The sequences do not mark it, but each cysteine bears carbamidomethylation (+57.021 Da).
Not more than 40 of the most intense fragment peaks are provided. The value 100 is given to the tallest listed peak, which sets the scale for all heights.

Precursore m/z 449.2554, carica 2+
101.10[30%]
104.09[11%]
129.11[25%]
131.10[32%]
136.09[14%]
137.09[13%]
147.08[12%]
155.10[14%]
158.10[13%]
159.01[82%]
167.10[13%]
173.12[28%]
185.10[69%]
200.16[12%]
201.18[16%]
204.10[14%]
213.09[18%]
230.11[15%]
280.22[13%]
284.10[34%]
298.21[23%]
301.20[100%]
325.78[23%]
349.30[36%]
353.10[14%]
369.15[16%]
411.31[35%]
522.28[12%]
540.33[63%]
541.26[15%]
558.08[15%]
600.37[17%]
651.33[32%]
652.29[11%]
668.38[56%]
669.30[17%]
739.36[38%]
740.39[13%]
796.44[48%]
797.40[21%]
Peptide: TGAQELLR(+10)
Confidence: 0.99
Modifications: a heavy SILAC label on R8
Molecular formula: C31[13C]6H66N8[15N]4O13
Theoretical neutral mass: 896.4955 Da
Mass error: +0.8 ppm
Order taken from the database: none
Interpreted peaks: 159.01 is b2; 185.10 is y1; 540.33 is y4; 668.38 is y5; 796.44 is y7; 739.36 is y6; 411.31 is y3; 131.10 is a2; 298.21 is y2; 797.40 is y7 13C; 600.37 is b6; 669.30 is y5 13C; 541.26 is y4 13C; 230.11 is b3; 280.22 is y2-H2O; 740.39 is y6 13C; 167.10 is y1-H2O; 522.28 is y4-H2O

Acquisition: The biological source of the sample is Homo sapiens. For these measurements the instrument was Orbitrap Fusion. Fragment tolerance: 0.5 m/z.